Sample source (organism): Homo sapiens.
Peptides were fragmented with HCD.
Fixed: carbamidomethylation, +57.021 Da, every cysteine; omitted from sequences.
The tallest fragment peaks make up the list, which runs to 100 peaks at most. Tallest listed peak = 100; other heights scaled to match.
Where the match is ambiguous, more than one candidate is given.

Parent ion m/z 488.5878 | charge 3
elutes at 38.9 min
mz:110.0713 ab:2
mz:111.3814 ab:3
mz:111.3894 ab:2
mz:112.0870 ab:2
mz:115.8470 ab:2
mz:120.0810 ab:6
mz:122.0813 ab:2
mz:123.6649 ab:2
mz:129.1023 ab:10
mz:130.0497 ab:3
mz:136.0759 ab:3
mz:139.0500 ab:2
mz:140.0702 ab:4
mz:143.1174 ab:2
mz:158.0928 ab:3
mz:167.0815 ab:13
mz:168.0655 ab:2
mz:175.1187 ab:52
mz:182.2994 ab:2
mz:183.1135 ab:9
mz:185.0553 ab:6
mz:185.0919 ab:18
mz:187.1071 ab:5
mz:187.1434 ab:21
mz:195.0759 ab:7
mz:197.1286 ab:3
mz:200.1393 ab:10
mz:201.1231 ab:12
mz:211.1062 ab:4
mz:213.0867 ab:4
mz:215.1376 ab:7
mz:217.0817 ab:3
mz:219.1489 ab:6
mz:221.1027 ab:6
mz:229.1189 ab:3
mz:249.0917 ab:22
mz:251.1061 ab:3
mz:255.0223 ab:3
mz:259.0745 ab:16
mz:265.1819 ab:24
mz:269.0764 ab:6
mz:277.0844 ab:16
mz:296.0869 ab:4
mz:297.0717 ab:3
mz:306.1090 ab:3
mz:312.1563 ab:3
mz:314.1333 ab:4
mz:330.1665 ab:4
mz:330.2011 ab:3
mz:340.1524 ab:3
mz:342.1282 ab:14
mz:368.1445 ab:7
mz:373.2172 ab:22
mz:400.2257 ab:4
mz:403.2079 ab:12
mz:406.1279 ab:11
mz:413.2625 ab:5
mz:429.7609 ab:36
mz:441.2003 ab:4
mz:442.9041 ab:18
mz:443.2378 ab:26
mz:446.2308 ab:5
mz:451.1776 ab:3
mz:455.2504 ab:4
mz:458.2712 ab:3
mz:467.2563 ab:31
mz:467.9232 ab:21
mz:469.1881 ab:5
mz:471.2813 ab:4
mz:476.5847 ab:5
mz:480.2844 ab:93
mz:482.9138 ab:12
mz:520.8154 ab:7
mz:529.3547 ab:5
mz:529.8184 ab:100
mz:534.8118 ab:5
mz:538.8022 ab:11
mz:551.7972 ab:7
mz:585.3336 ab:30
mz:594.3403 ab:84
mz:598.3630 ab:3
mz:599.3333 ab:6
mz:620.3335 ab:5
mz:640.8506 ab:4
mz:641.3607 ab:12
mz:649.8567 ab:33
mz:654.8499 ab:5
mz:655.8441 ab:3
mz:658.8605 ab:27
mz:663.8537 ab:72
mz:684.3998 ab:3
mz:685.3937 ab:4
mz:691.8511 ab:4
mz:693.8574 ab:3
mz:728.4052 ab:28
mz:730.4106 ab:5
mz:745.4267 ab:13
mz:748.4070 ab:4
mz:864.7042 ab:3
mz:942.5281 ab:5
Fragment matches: 112.0870 (imm. R-NH3), 183.1135 (int(VT-H2O)), 201.1231 (int(VT)), 213.0867 (b2-CH4SO), 217.0817 (int(SE)), 229.1189 (int(EV)), 249.0917 (a2), 259.0745 (b2-H2O), 265.1819 (y5++), 277.0844 (b2), 312.1563 (int(EVT-H2O)), 330.1665 (int(EVT)), 373.2172 (y7++), 406.1279 (b3), 429.7609 (y8++), 441.2003 (b4-CH4SO), 467.2563 (p-CH4SO+++), 471.2813 (y9-H2O++), 480.2844 (y9++), 482.9138 (p-NH3+++), 520.8154 (y10-H2O++), 529.3547 (y5), 529.8184 (y10++), 585.3336 (y11-H2O++), 594.3403 (y11++), 641.3607 (y6-NH3), 649.8567 (y12-H2O++), 658.8605 (y12++), 728.4052 (y7-NH3), 745.4267 (y7), 942.5281 (y9-NH3)
What it could be:
#1 M[Oxidation]EEVTLSEVVRVG	65%